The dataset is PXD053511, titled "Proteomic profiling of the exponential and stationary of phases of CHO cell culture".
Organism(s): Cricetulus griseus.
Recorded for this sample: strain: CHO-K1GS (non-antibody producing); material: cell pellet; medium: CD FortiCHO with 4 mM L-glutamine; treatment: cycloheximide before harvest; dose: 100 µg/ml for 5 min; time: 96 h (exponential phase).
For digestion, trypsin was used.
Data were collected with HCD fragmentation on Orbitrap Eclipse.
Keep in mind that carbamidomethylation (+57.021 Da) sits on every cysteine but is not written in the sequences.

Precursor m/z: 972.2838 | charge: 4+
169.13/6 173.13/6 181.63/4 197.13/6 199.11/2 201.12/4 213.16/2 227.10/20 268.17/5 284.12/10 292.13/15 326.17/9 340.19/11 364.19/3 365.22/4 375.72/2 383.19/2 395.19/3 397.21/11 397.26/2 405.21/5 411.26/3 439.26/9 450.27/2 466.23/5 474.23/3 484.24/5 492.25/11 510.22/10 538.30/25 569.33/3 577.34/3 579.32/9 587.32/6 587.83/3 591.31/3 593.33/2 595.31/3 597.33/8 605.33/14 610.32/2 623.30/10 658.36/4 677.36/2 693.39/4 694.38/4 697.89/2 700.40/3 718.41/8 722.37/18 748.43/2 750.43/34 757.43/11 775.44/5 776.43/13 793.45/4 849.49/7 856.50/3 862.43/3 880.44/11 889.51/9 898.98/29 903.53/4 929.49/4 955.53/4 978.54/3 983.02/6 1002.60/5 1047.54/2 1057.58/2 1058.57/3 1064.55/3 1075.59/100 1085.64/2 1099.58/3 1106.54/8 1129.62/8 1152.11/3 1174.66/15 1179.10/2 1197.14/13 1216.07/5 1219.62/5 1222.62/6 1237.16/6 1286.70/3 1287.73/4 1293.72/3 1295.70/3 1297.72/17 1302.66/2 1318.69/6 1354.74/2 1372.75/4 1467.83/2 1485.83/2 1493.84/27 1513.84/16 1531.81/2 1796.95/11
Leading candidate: SIYQILGKPEPAPVPVAESLPGEPEIVPEVPANAHLK
Assignment confidence: almost certain
Alternative assignments: -
Modified residues: none | Molecular formula: C179H285N43O53 | Precursor error: +3.4 ppm | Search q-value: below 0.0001 | From protein: Apoptosis antagonizing transcription factor (Aatf, A0A8C2LHT3) | Protein's organism: Cricetulus griseus | Residues the ladder does not order: S1-I2, P9-E10, P11-A12, P15-S19, P21-E23, P24-I26, P31-A34, H35-K37
Fragment assignments: 169.13 [PV-CO internal], 173.13 [a2+], 197.13 [PV internal], 199.11 [PE-CO internal], 201.12 [b2+], 213.16 [IV internal], 227.10 [PE internal], 268.17 [APV internal], 284.12 [PGE internal], 292.13 [YQ internal], 326.17 [VPE internal], 340.19 [PEI internal], 364.19 [b3+], 365.22 [PAPV internal], 375.72 [y7++], 395.19 [PEPA internal], 397.21 [PVAE internal], 397.26 [y3+], 405.21 [IYQ internal], 439.26 [PEIV internal], 474.23 [b4-H2O+], 484.24 [PVAES internal], 492.25 [b4+], 510.22 [PGEPE internal], 538.30 [y10++], 577.34 [a5+], 579.32 [y11-NH3++], 587.32 [b5-H2O+], 587.83 [y11++], 591.31 [PEPAPV internal], 593.33 [PVPVAE internal], 597.33 [PVAESL internal], 605.33 [b5+], 623.30 [PGEPEI internal], 697.89 [b13++], 700.40 [b6-H2O+], 718.41 [b6+], 750.43 [y7+], 757.43 [y14++], 775.44 [b7+], 849.49 [y8+], 898.98 [y17++], 903.53 [b8+], 955.53 [y18++], 978.54 [y9+], 1057.58 [y10-H2O+], 1058.57 [y10-NH3+], 1075.59 [y10+], 1129.62 [b10+], 1174.66 [y11+], 1197.14 [y23++], 1297.72 [b12+], 1493.84 [b14+], 1513.84 [y14+], 1796.95 [y17+]